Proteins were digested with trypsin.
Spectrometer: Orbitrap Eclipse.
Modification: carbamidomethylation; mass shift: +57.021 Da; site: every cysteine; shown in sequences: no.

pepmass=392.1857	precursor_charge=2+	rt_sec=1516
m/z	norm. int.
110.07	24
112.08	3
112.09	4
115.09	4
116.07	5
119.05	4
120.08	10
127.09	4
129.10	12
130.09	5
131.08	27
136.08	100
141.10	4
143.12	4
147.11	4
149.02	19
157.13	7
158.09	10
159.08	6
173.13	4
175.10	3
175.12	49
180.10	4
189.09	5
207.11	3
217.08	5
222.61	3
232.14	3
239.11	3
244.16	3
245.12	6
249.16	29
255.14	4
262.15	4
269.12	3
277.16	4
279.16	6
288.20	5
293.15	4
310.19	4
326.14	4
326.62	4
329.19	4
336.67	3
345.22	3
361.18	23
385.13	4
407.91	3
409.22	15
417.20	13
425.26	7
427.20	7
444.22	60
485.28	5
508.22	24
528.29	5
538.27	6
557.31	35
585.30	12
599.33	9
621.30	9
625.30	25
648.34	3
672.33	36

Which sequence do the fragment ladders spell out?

The precursor at m/z 392.1857, charge 2+, has a neutral mass of 782.357 Da.

y series, C-terminal residue first, counted from water plus a proton (19.018):
y1 175.12: +156.10 = R
y2 262.15: +87.03 = S
y3 409.22: +147.07 = F
y4 538.27: +129.05 = E
y5 625.30: +87.03 = S
Step from the final y ion to the whole peptide (MH+): 158.06 = possibly A + S, or G + T

So far the sequence reads (158.06 Da)SEFSR, with masses in place of the unread parts.

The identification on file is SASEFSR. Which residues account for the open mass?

158.06: SA, 158.069 by calculation
The peptide's calculated mass is 782.356 Da.

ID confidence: very high
Fragment matches:
Imm-R-NH3 112.09
Imm-F 120.08
a2 131.08
y1-NH3 158.09
b2 159.08
y1 175.12
y2-NH3 245.12
y2 262.15
y3 409.22
y4 538.27
y5 625.30